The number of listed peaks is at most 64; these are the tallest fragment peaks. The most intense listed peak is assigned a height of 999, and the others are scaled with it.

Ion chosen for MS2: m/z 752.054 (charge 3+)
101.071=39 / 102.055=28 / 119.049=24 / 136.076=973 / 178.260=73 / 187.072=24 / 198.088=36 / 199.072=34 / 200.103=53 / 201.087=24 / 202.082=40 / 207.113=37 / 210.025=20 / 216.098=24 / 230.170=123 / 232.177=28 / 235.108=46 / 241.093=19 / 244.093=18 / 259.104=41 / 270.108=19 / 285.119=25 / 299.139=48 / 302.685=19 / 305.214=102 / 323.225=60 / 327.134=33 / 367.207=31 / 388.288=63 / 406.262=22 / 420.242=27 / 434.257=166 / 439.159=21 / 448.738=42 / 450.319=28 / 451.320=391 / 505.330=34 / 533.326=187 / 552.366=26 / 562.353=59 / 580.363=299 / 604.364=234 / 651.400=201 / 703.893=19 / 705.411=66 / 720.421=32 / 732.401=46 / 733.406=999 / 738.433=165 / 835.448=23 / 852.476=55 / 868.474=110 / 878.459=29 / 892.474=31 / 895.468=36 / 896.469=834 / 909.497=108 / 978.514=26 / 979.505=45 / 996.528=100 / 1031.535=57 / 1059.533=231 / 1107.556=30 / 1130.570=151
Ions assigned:
451.320 → y1
580.363 → y2
651.400 → y3
738.433 → y4
852.476 → y5
909.497 → y6
996.528 → y7
434.257 → b1
533.326 → b2
604.364 → b3
733.406 → b4
896.469 → b5
1059.533 → b6
1130.570 → b7
562.353 → y2-H2O
720.421 → y4-H2O
835.448 → y5-NH3
892.474 → y6-NH3
978.514 → y7-H2O
979.505 → y7-NH3
1107.556 → y8-NH3
878.459 → b5-H2O
406.262 → a1
505.330 → a2
705.411 → a4
868.474 → a5
1031.535 → a6
198.088 → internal-QS-H2O
200.103 → internal-AQ
201.087 → internal-AE
202.082 → internal-NS
207.113 → internal-YA-CO
216.098 → internal-QS
235.108 → internal-YA
241.093 → internal-SGN-H2O
259.104 → internal-SGN
299.139 → internal-YY-CO
327.134 → internal-YY
101.071 → imm(Q)
102.055 → imm(E)
136.076 → imm(Y)
305.214 → whole tag
Interpretation: [TMTpro]-EVAEYYAQSGNSAEK[TMTpro]
ID confidence: 0.99
Modified residues: a TMTpro tag on the N-terminus and a TMTpro tag on K15 | Calculated monoisotopic mass: 2253.1410 Da | Matched intensity: 89% | Cleavages seen: 14 of 14 | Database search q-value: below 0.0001 | Taxon: Mus musculus | Precursor neutral mass: 2253.140 Da | Order not shown by the fragments: none

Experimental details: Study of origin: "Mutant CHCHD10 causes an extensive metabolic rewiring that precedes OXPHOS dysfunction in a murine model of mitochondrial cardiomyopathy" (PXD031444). This sample is of Mus musculus origin. Sample details: material: heart. Enzyme used for proteolysis: trypsin. Instrument: Orbitrap Fusion Lumos, HCD.